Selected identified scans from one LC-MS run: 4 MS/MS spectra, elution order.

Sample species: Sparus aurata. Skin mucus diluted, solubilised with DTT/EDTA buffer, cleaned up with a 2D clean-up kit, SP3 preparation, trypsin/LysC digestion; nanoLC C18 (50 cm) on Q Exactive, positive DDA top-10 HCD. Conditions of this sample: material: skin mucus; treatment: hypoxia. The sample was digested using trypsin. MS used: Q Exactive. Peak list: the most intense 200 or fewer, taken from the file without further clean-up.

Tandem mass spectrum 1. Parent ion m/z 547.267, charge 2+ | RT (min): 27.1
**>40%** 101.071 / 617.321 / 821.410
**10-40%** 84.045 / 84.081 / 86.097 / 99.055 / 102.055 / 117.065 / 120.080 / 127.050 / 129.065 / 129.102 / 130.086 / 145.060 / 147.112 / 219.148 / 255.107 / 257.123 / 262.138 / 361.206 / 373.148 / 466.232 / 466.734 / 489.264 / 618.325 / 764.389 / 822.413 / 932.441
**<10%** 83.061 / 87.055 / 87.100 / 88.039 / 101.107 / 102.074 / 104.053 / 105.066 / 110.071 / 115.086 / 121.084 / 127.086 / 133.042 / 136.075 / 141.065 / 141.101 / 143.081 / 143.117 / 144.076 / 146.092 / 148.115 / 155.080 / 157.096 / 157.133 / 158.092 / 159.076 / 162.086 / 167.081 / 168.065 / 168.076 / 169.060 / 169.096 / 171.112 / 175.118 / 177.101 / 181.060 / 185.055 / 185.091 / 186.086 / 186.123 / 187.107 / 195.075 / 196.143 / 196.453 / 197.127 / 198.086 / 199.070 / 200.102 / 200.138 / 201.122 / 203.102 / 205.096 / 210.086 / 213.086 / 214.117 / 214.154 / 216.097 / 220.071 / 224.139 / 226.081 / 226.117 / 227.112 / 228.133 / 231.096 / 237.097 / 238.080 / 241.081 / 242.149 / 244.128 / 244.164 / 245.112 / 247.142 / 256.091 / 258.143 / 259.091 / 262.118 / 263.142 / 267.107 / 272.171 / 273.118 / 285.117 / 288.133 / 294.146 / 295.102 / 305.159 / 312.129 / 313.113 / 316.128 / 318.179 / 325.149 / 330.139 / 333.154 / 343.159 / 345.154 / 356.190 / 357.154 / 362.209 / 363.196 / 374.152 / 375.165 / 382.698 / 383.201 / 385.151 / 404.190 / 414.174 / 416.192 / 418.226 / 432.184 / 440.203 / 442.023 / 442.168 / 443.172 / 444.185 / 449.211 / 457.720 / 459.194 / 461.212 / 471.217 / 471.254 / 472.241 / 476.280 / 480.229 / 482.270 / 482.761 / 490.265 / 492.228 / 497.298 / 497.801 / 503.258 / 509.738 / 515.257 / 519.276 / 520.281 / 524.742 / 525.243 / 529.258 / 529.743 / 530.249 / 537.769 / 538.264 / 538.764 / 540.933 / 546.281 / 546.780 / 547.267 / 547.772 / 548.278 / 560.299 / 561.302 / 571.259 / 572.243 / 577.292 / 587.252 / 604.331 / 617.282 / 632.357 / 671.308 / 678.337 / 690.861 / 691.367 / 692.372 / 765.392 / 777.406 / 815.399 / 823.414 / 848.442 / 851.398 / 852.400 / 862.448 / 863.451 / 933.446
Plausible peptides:
- GSQGFGAQVDK (prob. 99%)
Calculated monoisotopic mass: 1092.5200 Da
Taxon: Sparus aurata
Neutral mass: 1092.519 Da
Explained peaks: [(84.045, "imm Q-NH3"), (84.081, "imm K-NH3"), (88.039, "imm D"), (101.071, "imm Q"), (101.107, "imm K"), (102.074, "imm Q iso1"), (117.065, "a2"), (120.080, "imm F"), (121.084, "imm F iso1"), (127.050, "b2-H2O"), (129.065, "internal GA"), (129.102, "y1-H2O"), (130.086, "y1-NH3"), (145.060, "b2"), (147.112, "y1"), (148.115, "y1 iso1"), (158.092, "internal QG-CO"), (177.101, "internal GF-CO"), (186.086, "internal QG"), (198.086, "internal SQ-H2O"), (200.102, "internal AQ"), (200.138, "internal QV-CO"), (205.096, "internal GF"), (216.097, "internal SQ"), (228.133, "internal QV"), (244.128, "y2-H2O"), (245.112, "y2-NH3"), (255.107, "b3-H2O"), (256.091, "b3-NH3"), (257.123, "internal GAQ"), (262.118, "internal GFG"), (262.138, "y2"), (263.142, "y2 iso1"), (273.118, "b3"), (312.129, "b4-H2O"), (313.113, "b4-NH3"), (330.139, "b4"), (333.154, "internal QGF"), (343.159, "internal QVD"), (356.190, "internal GAQV"), (361.206, "y3"), (362.209, "y3 iso1"), (382.698, "y7^2"), (383.201, "y7^2 iso1"), (404.190, "internal FGAQ"), (459.194, "b5-H2O"), (466.232, "y9-H2O^2"), (466.734, "y9-H2O^2 iso1"), (471.254, "y4-H2O"), (472.241, "y4-NH3"), (489.264, "y4"), (490.265, "y4 iso1"), (538.264, "prec-H2O^2"), (538.764, "prec-H2O^2 iso1"), (547.267, "prec^2"), (547.772, "prec^2 iso1"), (560.299, "y5"), (561.302, "y5 iso1"), (587.252, "b7-H2O"), (617.321, "y6"), (618.325, "y6 iso1"), (764.389, "y7"), (765.392, "y7 iso1"), (821.410, "y8"), (822.413, "y8 iso1"), (823.414, "y8 iso2"), (932.441, "y9-NH3"), (933.446, "y9-NH3 iso1")]

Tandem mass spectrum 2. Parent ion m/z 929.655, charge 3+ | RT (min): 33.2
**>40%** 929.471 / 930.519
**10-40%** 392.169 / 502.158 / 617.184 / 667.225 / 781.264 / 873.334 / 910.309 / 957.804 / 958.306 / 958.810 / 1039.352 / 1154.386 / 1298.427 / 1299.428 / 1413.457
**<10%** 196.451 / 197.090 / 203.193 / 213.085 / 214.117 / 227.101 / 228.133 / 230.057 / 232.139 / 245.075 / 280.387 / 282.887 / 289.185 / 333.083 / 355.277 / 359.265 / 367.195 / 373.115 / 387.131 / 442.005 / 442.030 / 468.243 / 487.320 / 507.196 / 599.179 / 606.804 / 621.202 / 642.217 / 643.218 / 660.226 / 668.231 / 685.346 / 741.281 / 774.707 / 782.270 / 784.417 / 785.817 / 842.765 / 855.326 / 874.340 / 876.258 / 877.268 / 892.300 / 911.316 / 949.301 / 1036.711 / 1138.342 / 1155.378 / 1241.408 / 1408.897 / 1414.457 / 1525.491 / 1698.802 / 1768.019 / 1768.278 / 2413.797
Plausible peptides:
- VNPEC[+57.0215]DGTPDC[+57.0215]EDGSDEENC[+57.0215]DC[+57.0215]GR (prob. 99%)
Calculated monoisotopic mass: 2785.9433 Da
Taxon: Sparus aurata
Neutral mass: 2785.943 Da
Explained peaks: [(197.090, "b2-NH3"), (213.085, "internal PD"), (214.117, "b2"), (227.101, "internal PE"), (232.139, "y2"), (245.075, "internal ED"), (333.083, "internal C[+57.0215]DG"), (373.115, "internal PDC[+57.0215]"), (387.131, "internal PEC[+57.0215]"), (392.169, "y3"), (502.158, "internal PEC[+57.0215]D"), (507.196, "y4"), (617.184, "internal PDC[+57.0215]ED"), (621.202, "y10^2"), (660.226, "internal PEC[+57.0215]DGT"), (667.225, "y5"), (668.231, "y5 iso1"), (781.264, "y6"), (782.270, "y6 iso1"), (842.765, "y14-H2O^2"), (855.326, "b8-H2O"), (873.334, "b8"), (874.340, "b8 iso1"), (892.300, "y7-H2O"), (910.309, "y7"), (911.316, "y7 iso1"), (949.301, "y16-NH3^2"), (957.804, "y16^2"), (958.306, "y16^2 iso1"), (958.810, "y16^2 iso2"), (1039.352, "y8"), (1154.386, "y9"), (1241.408, "y10"), (1298.427, "y11"), (1299.428, "y11 iso1"), (1413.457, "y12"), (1414.457, "y12 iso1")]

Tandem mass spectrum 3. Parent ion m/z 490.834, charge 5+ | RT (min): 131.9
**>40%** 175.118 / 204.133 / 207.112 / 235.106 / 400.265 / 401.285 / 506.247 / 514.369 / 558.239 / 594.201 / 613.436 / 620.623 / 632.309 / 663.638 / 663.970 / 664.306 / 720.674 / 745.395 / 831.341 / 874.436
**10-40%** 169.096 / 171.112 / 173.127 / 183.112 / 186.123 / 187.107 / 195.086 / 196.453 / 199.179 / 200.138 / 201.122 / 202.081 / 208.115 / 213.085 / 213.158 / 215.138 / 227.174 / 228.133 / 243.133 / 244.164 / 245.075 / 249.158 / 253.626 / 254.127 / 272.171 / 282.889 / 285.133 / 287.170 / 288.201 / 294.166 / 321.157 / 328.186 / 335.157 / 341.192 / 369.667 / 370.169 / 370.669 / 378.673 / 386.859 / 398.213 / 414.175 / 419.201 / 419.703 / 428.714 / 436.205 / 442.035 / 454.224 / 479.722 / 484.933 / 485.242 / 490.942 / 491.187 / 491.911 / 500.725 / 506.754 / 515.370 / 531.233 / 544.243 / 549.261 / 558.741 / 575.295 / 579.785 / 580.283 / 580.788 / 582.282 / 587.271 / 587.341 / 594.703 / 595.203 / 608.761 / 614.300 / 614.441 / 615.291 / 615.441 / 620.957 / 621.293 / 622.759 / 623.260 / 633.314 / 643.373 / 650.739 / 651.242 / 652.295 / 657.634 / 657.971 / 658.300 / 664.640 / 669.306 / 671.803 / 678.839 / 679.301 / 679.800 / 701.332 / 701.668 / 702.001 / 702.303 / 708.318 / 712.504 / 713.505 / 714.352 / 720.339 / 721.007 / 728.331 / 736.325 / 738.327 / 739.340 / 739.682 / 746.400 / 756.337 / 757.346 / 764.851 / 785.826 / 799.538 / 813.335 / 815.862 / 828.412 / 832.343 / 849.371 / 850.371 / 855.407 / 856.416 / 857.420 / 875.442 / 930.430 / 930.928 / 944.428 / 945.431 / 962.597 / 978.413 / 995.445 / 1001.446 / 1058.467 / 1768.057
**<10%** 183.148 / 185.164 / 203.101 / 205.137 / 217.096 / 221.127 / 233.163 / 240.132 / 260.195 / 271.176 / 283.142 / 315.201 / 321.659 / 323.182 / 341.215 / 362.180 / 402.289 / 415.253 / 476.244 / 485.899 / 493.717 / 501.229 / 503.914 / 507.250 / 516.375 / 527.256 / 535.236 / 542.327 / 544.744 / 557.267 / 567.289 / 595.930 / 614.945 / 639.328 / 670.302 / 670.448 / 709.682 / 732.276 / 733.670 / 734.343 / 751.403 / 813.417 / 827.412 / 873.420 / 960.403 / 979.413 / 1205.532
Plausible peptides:
- FSGGLEDVSREDFHELFSGHGK (prob. 99%)
Calculated monoisotopic mass: 2449.1299 Da
Taxon: Sparus aurata
Neutral mass: 2449.134 Da
Explained peaks: [(186.123, "y2-H2O"), (187.107, "y2-NH3"), (202.081, "internal SGG"), (204.133, "y2"), (205.137, "y2 iso1"), (207.112, "a2"), (208.115, "a2 iso1"), (217.096, "b2-H2O"), (228.133, "internal GGL"), (235.106, "b2"), (323.182, "y3-H2O"), (341.192, "y3"), (386.859, "y10^3"), (398.213, "y4"), (414.175, "internal FHE"), (428.714, "y8-H2O^2"), (485.242, "y5"), (506.247, "y9^2"), (527.256, "internal FHEL"), (549.261, "y14^3"), (579.785, "y10^2"), (580.283, "y10^2 iso1"), (580.788, "y10^2 iso2"), (582.282, "y15^3"), (614.300, "y6-H2O"), (615.291, "y6-NH3"), (620.623, "y16^3"), (620.957, "y16^3 iso1"), (621.293, "y16^3 iso2"), (632.309, "y6"), (633.314, "y6 iso1"), (663.638, "y17^3"), (663.970, "y17^3 iso1"), (664.306, "y17^3 iso2"), (664.640, "y17^3 iso3"), (701.332, "y18^3"), (701.668, "y18^3 iso1"), (702.001, "y18^3 iso2"), (720.339, "y19^3"), (720.674, "y19^3 iso1"), (721.007, "y19^3 iso2"), (739.340, "y20^3"), (745.395, "y7"), (746.400, "y7 iso1"), (874.436, "y8"), (875.442, "y8 iso1"), (930.430, "y16^2"), (930.928, "y16^2 iso1")]

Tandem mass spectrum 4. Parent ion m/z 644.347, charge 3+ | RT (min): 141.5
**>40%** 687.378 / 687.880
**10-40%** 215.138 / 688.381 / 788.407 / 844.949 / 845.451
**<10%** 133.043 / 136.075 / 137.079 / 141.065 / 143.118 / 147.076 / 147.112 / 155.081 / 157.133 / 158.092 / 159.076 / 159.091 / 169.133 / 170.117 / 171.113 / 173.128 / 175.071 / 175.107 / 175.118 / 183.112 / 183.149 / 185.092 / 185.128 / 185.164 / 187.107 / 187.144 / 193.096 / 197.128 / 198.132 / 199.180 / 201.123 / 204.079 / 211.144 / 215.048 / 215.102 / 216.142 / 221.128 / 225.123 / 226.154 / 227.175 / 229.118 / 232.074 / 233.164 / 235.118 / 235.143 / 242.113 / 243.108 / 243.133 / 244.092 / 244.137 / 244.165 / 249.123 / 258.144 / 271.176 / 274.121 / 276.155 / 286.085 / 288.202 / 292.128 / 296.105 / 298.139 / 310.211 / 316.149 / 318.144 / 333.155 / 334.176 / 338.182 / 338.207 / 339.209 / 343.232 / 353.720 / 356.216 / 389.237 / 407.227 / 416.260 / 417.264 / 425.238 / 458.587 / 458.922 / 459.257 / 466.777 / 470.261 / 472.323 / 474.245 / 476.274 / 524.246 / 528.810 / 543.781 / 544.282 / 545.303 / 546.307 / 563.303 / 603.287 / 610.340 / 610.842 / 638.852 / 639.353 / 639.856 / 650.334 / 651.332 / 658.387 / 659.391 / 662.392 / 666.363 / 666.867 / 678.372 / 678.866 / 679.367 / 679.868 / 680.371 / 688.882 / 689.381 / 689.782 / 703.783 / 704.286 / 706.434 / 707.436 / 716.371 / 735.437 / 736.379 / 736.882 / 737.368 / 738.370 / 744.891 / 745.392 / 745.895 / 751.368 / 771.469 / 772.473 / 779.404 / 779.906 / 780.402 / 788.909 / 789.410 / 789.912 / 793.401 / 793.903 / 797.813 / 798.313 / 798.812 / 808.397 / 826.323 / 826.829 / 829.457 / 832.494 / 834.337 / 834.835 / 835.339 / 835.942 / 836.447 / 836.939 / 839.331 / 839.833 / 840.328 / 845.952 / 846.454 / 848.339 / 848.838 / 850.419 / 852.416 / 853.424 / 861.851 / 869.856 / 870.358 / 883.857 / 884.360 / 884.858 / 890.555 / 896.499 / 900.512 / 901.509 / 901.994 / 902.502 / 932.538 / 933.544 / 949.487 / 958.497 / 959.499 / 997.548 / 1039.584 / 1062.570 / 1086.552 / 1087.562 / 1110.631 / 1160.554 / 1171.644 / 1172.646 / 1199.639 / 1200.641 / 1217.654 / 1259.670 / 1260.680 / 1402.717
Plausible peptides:
- ELLSDPGYRELLEQLR (prob. 99%)
Calculated monoisotopic mass: 1930.0160 Da
Taxon: Sparus aurata
Neutral mass: 1930.019 Da
Explained peaks: [(136.075, "imm Y"), (137.079, "imm Y iso1"), (155.081, "internal PG"), (158.092, "y1-NH3"), (173.128, "internal LS-CO"), (175.118, "y1"), (183.112, "internal LS-H2O"), (199.180, "internal LL-CO"), (201.123, "internal LS"), (215.138, "a2"), (216.142, "a2 iso1"), (225.123, "b2-H2O"), (227.175, "internal LL"), (243.133, "b2"), (244.137, "b2 iso1"), (271.176, "y2-NH3"), (288.202, "y2"), (298.139, "internal LSD-H2O"), (316.149, "internal LSD"), (318.144, "internal PGY"), (338.207, "b3-H2O"), (339.209, "b3-H2O iso1"), (356.216, "b3"), (416.260, "y3"), (417.264, "y3 iso1"), (425.238, "b4-H2O"), (474.245, "internal PGYR"), (528.810, "y8^2"), (545.303, "y4"), (546.307, "y4 iso1"), (603.287, "internal PGYRE"), (610.340, "y9^2"), (610.842, "y9^2 iso1"), (638.852, "y10^2"), (639.353, "y10^2 iso1"), (639.856, "y10^2 iso2"), (658.387, "y5"), (659.391, "y5 iso1"), (678.372, "y11-H2O^2"), (678.866, "y11-NH3^2"), (679.367, "y11-NH3^2 iso1"), (679.868, "y11-NH3^2 iso2"), (680.371, "y11-NH3^2 iso3"), (687.378, "y11^2"), (687.880, "y11^2 iso1"), (688.381, "y11^2 iso2"), (688.882, "y11^2 iso3"), (716.371, "internal PGYREL"), (736.379, "y12-NH3^2"), (736.882, "y12-NH3^2 iso1"), (744.891, "y12^2"), (745.392, "y12^2 iso1"), (745.895, "y12^2 iso2"), (771.469, "y6"), (772.473, "y6 iso1"), (779.404, "y13-H2O^2"), (779.906, "y13-H2O^2 iso1"), (780.402, "y13-H2O^2 iso2"), (788.407, "y13^2"), (788.909, "y13^2 iso1"), (789.410, "y13^2 iso2"), (789.912, "y13^2 iso3"), (835.942, "y14-H2O^2"), (836.447, "y14-H2O^2 iso1"), (844.949, "y14^2"), (845.451, "y14^2 iso1"), (845.952, "y14^2 iso2"), (846.454, "y14^2 iso3"), (900.512, "y7"), (901.509, "y7 iso1"), (1039.584, "y8-NH3"), (1160.554, "b10"), (1259.670, "y10-NH3"), (1260.680, "y10-NH3 iso1")]